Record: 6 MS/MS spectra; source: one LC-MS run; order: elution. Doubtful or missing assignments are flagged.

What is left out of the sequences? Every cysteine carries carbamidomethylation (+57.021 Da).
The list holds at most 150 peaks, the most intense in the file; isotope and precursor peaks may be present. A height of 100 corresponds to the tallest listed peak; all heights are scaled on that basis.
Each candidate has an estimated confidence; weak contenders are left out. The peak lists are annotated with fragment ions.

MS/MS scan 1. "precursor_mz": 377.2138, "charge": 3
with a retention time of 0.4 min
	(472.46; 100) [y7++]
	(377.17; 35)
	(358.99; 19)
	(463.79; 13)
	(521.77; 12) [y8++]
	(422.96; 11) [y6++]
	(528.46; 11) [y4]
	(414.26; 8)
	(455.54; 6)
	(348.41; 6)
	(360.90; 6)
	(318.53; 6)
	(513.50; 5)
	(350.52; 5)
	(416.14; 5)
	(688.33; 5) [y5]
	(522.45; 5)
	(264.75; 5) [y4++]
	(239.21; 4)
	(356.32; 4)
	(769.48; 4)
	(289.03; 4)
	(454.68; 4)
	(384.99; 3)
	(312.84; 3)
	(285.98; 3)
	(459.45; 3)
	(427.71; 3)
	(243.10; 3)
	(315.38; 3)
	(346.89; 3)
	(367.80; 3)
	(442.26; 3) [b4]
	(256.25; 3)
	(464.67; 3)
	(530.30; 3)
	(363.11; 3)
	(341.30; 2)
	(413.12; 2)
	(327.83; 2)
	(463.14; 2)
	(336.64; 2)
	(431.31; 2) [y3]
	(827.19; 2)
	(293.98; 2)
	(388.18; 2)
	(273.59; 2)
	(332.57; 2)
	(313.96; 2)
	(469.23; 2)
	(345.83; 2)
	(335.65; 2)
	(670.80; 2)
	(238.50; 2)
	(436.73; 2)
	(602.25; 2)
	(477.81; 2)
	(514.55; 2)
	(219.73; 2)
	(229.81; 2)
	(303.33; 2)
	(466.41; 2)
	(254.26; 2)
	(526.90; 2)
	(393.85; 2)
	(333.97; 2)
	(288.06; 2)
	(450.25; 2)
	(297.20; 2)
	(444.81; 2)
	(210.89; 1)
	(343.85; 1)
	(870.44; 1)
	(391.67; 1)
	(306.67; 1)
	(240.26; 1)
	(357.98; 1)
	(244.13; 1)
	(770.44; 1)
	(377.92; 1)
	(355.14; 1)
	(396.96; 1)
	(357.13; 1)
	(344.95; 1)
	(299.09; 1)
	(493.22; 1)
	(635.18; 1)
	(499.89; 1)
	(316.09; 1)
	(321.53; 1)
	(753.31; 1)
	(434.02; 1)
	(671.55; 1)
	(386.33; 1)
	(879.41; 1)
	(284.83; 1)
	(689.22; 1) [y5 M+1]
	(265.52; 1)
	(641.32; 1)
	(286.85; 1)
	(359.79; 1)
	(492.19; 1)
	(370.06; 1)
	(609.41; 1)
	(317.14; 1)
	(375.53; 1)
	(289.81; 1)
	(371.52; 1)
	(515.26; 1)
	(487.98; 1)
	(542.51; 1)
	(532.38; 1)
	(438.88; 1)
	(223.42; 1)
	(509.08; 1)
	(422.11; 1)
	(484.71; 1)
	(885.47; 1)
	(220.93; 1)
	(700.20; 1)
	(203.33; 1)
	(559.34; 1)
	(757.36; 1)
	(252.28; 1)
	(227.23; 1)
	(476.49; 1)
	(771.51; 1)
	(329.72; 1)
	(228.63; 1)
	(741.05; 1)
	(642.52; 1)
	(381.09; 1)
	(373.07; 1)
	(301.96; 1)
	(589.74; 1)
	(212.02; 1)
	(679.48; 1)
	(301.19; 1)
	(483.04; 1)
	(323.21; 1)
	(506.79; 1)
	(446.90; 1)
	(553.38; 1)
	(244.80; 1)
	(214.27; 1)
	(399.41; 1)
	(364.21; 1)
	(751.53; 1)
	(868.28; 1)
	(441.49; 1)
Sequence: SVVRCPQKR
Est. probability: 0.98
Monoisotopic mass: 1128.6186 Da
Precursor error: +0.9 ppm
Source protein: Large ribosomal subunit protein eL13 (rpl-13, P91128)
Protein's organism: Caenorhabditis elegans

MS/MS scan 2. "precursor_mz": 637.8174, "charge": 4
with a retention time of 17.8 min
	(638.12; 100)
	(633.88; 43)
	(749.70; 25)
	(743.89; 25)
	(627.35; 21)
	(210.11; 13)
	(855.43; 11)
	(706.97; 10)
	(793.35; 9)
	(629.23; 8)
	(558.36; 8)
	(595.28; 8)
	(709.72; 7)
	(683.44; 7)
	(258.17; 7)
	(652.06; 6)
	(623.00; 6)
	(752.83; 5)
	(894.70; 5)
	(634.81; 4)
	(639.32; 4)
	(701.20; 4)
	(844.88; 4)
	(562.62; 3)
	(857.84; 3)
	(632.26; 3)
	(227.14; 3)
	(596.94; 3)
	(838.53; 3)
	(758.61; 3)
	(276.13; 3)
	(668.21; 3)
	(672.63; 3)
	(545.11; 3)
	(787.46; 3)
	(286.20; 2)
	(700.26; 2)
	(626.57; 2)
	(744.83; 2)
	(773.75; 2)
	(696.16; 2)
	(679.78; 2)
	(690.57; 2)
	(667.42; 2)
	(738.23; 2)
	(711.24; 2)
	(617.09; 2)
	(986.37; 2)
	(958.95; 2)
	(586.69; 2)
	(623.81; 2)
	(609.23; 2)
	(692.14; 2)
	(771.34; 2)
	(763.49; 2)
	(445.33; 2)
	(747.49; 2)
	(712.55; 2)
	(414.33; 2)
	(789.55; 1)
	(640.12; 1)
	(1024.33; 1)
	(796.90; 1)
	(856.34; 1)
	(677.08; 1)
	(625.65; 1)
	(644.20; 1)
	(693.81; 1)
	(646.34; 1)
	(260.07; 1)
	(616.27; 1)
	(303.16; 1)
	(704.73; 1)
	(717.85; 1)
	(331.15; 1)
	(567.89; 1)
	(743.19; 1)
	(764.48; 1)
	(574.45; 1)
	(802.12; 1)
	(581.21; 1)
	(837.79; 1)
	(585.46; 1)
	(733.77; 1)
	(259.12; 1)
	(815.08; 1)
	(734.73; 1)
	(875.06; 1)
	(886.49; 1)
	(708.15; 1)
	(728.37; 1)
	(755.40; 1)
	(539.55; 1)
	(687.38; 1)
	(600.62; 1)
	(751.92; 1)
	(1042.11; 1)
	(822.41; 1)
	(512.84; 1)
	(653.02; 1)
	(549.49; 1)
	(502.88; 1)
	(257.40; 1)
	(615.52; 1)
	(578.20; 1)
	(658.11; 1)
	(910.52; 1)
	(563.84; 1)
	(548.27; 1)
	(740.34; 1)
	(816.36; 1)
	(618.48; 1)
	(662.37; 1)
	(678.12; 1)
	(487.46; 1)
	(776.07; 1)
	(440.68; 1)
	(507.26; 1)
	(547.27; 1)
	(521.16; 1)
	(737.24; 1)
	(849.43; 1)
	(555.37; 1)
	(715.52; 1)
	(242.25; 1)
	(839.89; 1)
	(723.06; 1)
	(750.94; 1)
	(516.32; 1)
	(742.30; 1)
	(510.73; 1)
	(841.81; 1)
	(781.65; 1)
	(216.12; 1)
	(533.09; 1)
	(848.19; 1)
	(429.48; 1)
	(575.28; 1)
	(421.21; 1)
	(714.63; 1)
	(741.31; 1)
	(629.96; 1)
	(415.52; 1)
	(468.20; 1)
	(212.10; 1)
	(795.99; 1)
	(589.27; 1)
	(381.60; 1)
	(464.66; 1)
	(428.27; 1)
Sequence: unidentified

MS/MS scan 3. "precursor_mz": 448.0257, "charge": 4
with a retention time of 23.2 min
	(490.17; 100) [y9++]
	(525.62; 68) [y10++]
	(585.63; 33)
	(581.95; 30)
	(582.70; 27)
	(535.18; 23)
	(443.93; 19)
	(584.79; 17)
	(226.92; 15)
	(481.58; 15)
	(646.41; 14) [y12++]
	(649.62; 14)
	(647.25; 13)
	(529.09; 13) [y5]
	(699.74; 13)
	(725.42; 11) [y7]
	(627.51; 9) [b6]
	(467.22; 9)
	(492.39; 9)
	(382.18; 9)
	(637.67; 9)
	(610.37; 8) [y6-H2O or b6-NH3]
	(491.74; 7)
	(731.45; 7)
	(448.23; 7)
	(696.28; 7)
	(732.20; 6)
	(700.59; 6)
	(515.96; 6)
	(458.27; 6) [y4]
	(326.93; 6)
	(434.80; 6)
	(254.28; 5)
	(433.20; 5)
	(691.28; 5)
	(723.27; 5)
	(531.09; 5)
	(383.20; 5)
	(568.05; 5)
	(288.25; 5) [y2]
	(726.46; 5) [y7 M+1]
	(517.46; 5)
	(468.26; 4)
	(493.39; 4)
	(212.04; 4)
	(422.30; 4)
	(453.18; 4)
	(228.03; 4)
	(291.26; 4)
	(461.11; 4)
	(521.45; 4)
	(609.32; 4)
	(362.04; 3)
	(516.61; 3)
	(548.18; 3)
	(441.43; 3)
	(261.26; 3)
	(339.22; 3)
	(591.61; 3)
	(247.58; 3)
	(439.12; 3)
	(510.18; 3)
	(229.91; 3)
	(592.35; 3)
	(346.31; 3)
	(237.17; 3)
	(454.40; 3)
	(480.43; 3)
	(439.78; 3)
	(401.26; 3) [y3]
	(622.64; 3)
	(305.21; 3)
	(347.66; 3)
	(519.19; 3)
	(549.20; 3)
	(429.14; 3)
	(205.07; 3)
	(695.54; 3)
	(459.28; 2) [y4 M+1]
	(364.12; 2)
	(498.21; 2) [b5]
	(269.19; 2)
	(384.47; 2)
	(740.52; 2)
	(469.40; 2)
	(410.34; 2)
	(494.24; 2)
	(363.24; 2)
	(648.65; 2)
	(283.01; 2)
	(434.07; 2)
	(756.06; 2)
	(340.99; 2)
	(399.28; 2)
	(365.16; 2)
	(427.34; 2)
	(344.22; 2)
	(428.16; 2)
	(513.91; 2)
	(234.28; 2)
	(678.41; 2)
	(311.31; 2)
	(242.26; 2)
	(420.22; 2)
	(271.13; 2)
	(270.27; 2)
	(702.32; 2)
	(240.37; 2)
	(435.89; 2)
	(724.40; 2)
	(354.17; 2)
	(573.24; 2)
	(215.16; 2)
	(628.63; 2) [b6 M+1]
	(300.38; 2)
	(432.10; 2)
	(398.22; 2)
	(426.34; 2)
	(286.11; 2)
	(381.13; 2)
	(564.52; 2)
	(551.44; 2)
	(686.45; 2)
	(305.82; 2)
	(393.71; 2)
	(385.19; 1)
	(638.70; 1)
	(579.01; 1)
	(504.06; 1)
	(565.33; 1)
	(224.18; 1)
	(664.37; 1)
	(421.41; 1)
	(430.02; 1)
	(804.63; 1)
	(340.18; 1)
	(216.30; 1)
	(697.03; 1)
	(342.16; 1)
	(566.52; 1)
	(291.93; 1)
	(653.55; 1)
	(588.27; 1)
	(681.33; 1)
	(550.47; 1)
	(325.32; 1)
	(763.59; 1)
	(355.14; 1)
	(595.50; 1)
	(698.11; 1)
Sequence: QAKAVEIAPRPVAGLLR
Est. probability: 0.99
Monoisotopic mass: 1788.0734 Da
Precursor error: +0.2 ppm
Source protein: Large ribosomal subunit protein eL13 (rpl-13, P91128)
Protein's organism: Caenorhabditis elegans

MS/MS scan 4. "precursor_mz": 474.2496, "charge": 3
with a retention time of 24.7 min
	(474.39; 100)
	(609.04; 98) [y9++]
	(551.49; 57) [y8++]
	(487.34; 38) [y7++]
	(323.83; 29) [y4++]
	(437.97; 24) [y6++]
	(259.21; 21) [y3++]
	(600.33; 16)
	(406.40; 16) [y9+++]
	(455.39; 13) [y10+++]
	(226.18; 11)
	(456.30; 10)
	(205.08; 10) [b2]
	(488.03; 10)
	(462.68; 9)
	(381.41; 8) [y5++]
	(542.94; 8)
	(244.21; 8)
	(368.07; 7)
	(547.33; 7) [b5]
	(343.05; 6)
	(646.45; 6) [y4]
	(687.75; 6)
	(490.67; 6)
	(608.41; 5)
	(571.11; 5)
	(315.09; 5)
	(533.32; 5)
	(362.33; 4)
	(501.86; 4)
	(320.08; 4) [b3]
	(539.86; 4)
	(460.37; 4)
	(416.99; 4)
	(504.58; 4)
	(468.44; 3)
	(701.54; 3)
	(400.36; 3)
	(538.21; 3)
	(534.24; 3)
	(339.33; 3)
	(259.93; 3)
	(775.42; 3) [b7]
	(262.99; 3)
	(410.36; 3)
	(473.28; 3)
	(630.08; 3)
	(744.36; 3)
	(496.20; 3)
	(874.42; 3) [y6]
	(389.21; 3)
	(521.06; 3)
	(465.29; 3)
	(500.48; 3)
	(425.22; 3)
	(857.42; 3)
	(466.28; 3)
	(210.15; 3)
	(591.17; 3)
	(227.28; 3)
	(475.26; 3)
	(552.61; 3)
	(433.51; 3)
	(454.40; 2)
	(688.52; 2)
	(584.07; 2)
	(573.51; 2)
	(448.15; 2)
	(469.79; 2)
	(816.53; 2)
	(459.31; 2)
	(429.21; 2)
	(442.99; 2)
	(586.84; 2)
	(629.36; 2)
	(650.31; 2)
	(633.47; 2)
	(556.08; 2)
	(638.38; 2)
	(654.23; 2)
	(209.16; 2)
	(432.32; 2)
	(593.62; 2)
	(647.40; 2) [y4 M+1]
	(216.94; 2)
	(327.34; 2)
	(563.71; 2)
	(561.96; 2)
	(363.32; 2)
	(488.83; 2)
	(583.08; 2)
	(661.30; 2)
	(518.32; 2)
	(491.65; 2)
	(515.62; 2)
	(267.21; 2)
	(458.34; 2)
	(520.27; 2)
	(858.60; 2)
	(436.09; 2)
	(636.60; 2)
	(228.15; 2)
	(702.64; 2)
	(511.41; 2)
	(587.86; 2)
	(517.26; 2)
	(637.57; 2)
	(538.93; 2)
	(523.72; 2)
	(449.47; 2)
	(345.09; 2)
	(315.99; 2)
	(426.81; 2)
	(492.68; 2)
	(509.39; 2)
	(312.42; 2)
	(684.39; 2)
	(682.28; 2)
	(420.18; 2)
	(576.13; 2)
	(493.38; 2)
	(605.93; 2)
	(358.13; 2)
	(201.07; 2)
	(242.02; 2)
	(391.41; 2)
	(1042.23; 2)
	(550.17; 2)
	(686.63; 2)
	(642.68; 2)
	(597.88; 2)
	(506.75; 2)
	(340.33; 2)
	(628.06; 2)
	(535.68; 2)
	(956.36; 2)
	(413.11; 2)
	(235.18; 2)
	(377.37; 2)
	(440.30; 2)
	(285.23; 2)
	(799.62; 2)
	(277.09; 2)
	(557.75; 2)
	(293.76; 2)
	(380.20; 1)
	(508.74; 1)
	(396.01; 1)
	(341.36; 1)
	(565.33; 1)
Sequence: GFDKVLDEWRR
Est. probability: 0.95
Monoisotopic mass: 1419.7259 Da
Precursor error: +0.8 ppm
Source protein: MYOsin heavy chain structural genes (myo-5, Q21000)
Protein's organism: Caenorhabditis elegans

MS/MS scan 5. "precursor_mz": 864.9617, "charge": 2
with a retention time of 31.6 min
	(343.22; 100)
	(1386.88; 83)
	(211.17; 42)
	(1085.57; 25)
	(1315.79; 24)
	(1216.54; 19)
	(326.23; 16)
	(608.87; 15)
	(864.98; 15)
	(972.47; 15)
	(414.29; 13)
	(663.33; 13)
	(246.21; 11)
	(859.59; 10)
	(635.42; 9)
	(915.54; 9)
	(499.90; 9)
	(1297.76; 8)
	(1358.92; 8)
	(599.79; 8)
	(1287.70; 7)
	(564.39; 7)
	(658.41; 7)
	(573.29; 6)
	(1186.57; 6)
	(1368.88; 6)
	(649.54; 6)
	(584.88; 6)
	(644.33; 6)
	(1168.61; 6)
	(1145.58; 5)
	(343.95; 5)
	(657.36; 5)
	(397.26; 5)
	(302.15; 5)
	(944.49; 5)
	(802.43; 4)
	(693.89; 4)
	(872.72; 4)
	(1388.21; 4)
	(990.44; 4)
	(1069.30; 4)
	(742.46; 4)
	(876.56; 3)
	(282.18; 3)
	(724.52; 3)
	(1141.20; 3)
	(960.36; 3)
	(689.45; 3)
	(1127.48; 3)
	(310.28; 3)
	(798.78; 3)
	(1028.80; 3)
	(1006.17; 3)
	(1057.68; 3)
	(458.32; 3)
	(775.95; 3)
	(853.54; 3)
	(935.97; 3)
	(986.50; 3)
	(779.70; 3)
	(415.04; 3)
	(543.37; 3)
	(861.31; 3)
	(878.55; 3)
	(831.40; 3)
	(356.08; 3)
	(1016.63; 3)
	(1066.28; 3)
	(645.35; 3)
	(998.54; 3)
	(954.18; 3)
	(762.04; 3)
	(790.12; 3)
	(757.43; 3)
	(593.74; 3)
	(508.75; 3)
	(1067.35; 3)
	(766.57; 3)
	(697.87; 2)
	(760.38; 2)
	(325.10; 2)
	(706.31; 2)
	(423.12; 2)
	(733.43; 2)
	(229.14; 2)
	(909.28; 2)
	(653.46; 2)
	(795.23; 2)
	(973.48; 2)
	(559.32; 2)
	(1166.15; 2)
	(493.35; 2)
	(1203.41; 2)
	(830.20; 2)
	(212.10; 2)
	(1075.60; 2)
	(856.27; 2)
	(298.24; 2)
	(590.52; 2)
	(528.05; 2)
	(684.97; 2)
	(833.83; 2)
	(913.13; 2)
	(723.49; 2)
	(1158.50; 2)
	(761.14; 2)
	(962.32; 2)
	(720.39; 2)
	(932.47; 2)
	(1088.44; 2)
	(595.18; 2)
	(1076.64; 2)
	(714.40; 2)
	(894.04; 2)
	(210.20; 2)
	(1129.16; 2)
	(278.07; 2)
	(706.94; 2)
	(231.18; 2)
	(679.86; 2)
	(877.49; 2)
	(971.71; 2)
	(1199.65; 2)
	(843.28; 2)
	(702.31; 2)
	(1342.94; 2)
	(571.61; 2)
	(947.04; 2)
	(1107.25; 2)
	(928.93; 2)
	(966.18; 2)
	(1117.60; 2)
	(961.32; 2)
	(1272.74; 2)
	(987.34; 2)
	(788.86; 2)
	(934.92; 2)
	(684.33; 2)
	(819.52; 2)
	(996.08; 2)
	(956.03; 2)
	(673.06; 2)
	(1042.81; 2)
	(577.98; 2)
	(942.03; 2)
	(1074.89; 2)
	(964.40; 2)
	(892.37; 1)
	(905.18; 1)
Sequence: unidentified

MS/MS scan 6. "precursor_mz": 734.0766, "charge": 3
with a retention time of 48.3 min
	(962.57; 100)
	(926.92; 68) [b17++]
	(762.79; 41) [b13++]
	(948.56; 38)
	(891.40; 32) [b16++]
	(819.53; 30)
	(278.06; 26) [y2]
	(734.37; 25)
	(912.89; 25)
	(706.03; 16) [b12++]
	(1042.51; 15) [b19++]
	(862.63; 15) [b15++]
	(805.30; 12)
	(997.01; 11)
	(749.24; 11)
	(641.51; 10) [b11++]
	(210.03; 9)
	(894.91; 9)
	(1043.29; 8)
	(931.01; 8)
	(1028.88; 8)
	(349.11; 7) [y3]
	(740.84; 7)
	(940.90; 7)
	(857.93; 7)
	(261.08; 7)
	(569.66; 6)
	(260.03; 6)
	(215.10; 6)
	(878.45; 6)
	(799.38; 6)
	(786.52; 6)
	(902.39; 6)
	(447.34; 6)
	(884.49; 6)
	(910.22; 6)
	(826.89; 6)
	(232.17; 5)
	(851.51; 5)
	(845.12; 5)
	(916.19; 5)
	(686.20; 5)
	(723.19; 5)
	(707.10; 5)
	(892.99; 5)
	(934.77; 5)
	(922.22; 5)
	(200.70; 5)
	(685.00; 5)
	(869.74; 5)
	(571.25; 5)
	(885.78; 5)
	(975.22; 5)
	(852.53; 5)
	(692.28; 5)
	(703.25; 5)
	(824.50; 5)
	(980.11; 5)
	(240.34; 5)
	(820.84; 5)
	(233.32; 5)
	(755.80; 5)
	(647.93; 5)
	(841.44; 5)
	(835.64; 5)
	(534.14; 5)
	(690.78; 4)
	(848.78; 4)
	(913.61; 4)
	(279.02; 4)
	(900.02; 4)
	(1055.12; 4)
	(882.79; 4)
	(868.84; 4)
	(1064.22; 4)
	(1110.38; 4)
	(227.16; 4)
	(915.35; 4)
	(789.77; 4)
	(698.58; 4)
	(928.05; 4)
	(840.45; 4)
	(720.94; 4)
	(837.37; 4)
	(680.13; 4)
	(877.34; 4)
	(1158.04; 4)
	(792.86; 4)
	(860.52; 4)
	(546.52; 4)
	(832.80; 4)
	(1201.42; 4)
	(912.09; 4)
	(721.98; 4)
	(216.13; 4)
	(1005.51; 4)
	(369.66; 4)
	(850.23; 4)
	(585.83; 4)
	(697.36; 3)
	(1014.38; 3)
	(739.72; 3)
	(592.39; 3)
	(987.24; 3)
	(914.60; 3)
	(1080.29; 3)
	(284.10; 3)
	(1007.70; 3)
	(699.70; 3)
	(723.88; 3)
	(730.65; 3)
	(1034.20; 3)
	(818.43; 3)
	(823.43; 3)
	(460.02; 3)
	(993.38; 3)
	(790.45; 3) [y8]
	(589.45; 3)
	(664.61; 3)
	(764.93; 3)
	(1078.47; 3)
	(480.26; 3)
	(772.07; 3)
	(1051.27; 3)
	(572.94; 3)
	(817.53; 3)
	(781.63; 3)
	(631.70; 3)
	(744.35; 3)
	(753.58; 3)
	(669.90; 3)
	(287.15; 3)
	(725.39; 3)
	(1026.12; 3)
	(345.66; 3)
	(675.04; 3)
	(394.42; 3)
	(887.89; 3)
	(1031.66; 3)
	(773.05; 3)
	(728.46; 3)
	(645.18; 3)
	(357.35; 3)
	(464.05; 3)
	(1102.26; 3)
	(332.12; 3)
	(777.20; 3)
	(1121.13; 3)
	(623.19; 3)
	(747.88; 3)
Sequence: TRQAVITRELIEIISGAACV
Est. probability: 0.90
Monoisotopic mass: 2199.2045 Da
Precursor error: +1.6 ppm
Source protein: F-ATPase gamma subunit (CELE_Y69A2AR.18, Q95XJ0)
Protein's organism: Caenorhabditis elegans

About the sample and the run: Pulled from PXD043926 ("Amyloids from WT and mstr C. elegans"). Sample origin: Caenorhabditis elegans. Experimental condition: strain: N2; genotype: wild type; material: whole worms; time: young adult; extract: amyloid enrichment (water-recovered, NaCl-precipitated insoluble fraction). enzyme=trypsin. The measurements used Orbitrap Fusion Lumos as the mass spectrometer and HCD for fragmentation. Fragments were measured at unit resolution, so match them within 0.5 m/z.